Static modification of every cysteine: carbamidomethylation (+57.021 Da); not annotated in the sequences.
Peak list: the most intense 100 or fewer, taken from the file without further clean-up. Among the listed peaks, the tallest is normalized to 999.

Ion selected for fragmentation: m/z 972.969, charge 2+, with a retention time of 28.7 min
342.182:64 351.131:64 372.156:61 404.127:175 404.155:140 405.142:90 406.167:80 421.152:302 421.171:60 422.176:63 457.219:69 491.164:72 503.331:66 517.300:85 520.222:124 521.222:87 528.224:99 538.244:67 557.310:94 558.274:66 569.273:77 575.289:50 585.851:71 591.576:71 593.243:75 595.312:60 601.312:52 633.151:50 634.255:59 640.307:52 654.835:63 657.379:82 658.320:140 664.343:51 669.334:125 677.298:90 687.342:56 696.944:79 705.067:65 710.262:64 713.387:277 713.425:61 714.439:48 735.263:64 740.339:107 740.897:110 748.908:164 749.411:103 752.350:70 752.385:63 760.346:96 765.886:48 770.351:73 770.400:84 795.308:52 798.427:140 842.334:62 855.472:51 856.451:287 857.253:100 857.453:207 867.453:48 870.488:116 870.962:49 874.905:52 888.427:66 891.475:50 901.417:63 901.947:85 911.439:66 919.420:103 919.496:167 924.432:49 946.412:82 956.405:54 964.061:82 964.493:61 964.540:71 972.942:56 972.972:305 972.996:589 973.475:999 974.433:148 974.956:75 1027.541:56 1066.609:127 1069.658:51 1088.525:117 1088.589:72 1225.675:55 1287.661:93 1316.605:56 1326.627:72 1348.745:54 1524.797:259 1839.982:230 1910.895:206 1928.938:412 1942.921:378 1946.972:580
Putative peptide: VAEN[Deamidated]GSVAKPVTGDVVANGC (0.70)
Neutral mass: 1943.923 Da
Assigned peaks: y4 at 421.152 | y5 at 520.222 | y11 at 1088.525 | y13 at 1287.661 | y16(2+) at 765.886 | b7 at 658.320 | b14 at 1326.627 | b16 at 1524.797 | b17(2+) at 798.427 | y4-17 at 404.127 | b7-18 at 640.307 | b14-18(2+) at 654.835 | parent(2+) at 972.972 | y5 13C at 521.222

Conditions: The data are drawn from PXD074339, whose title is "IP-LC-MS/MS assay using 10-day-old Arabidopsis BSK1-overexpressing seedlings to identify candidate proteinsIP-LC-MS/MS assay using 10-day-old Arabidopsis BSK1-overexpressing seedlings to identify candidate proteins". The origin of the sample is Arabidopsis thaliana. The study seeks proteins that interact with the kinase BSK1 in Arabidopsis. Conditions of this sample: material: seedlings; time: 10 days; extract: anti-GFP immunoprecipitation. The digestion used trypsin. Spectra were acquired by CID fragmentation; the instrument was timsTOF Pro.